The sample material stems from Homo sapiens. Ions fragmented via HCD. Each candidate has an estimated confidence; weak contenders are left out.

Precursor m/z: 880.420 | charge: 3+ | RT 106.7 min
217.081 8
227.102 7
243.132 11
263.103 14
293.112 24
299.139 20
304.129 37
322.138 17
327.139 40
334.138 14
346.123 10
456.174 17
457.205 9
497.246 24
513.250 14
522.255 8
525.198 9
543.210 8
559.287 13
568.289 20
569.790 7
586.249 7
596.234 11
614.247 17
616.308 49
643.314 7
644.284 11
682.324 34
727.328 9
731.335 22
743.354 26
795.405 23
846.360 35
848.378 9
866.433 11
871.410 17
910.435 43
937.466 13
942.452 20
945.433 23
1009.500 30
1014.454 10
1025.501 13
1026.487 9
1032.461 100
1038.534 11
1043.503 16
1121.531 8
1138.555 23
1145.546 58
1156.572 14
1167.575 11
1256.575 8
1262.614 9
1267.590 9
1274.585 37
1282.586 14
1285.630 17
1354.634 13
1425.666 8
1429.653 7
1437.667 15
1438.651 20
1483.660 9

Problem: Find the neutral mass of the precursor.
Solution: 2638.238 Da, obtained as 3 × (m/z − 1.00728).

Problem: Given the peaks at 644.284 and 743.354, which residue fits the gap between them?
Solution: The spacing of 99.070 matches valine (V), whose residue mass is 99.068.

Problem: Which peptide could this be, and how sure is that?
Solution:
* KEEQEVQATLESEEVDLNAGLHGN, confident

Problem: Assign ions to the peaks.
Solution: y3+ (327.139); internal ESE (346.123); y5+ (497.246); b9-H2O++ (513.250); b9++ (522.255); y6+ (568.289); b10-H2O++ (569.790); b11++ (643.314); b5+ (644.284); y7+ (682.324); b6+ (743.354); y8+ (795.405); b7+ (871.410); y9+ (910.435); b8+ (942.452); y10+ (1009.500); b9-H2O+ (1025.501); b9-NH3+ (1026.487); b9+ (1043.503); y11-NH3+ (1121.531); y11+ (1138.555); b10+ (1156.572); y12+ (1267.590); b11+ (1285.630); y13+ (1354.634); y14+ (1483.660)
Looks chimeric with: ASYYEISVDDGPWEK [z=2] - b3+ (322.138); y4+ (559.287); b5+ (614.247); y5+ (616.308); b6+ (727.328); y6+ (731.335); y7+ (846.360); y8+ (945.433); y9+ (1032.461); y10+ (1145.546); y11+ (1274.585)